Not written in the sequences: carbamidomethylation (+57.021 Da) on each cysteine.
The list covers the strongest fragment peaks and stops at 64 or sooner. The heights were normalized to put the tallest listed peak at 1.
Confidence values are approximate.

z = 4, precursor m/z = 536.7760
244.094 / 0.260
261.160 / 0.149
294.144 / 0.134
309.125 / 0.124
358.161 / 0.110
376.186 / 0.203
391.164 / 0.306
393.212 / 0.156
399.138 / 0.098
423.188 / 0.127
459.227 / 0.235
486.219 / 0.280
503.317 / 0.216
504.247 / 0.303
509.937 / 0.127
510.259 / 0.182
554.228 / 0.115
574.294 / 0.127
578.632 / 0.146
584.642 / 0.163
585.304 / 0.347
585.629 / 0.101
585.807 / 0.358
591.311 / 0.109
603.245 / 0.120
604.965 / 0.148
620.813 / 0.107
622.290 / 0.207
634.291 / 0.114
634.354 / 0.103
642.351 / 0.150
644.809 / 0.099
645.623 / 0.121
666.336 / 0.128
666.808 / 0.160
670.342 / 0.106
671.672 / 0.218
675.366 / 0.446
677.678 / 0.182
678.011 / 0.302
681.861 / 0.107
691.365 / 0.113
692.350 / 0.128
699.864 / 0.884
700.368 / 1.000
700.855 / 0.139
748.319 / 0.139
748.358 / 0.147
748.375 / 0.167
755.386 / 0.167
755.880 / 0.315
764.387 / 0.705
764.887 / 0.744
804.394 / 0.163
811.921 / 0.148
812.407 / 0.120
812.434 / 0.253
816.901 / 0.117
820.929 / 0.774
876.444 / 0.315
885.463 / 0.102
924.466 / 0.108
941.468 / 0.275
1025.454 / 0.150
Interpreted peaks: {"820.929": "y14(2+)", "675.366": "y6", "585.807": "y10(2+)", "585.304": "b5-H2O", "876.444": "y15-NH3(2+)", "391.164": "internal-FDQ", "504.247": "b4", "678.011": "y17(3+) 13C", "486.219": "internal-QVEE", "941.468": "y8", "812.434": "y7", "503.317": "y4", "376.186": "b3", "677.678": "y17(3+)", "642.351": "y11(2+)", "261.160": "b2", "811.921": "y14-H2O(2+)", "812.407": "y14-NH3(2+)", "358.161": "internal-VEE"}
Putative IDs: {"IFDQVEEITKEHGDEVKK": "confident, 99%"}
PTMs: none; Elemental formula: C94H150N24O33; Calculated monoisotopic mass: 2143.0797 Da; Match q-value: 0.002

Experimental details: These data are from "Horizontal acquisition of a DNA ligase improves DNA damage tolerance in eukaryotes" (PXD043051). The sample was prepared from Adineta vaga. Conditions of this sample: material: whole animal soluble protein extract. The peptides come from proteins digested with trypsin. MS instrument: timsTOF Pro.